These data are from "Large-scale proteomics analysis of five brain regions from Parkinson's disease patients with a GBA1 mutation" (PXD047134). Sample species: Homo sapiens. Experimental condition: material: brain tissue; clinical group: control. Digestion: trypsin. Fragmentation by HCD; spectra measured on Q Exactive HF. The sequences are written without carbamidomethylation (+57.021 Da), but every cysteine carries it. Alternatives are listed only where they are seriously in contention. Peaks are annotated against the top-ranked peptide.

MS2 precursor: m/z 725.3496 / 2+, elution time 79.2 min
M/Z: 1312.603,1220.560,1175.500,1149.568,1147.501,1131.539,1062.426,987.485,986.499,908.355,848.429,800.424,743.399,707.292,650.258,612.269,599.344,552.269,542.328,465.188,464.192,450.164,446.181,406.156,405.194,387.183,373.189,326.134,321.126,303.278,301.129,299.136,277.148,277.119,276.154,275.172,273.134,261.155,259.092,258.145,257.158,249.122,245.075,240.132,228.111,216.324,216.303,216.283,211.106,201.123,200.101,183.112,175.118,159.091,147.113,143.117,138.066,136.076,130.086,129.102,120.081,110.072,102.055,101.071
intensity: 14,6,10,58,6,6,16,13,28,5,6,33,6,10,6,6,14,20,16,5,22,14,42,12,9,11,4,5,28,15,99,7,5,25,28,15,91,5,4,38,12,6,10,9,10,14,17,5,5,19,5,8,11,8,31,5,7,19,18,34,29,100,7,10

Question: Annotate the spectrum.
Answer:
y1 +K 147.113
y2 +Q 275.172
y5 +PGI 542.328
y6 +G 599.344
y8 +GS 743.399
y9 +G 800.424
y10 +W 986.499
y11 +Y 1149.568
b2 +HY 301.129
b3 +Y 464.192
b5 +WG 707.292
b8 +GSG 908.355
b10 +PG 1062.426
y1-18 129.102
y1-17 130.086
y2-18 257.158
y2-17 258.145
y11-18 1131.539
b3-18 446.181
a2 273.134
internal GSGP 299.136
Q immonium 101.071
H immonium 110.072
Y immonium 136.076
W immonium 159.091

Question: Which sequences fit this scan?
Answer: HYYWGGSGPGIQK
P(correct): 99%

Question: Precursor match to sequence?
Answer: m/z (calc) = 725.3491; error = +0.7 ppm.

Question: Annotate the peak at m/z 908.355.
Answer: The identity of the m/z 908.355 peak is b8: the first 8 residues (HYYWGGSG), charge 1+.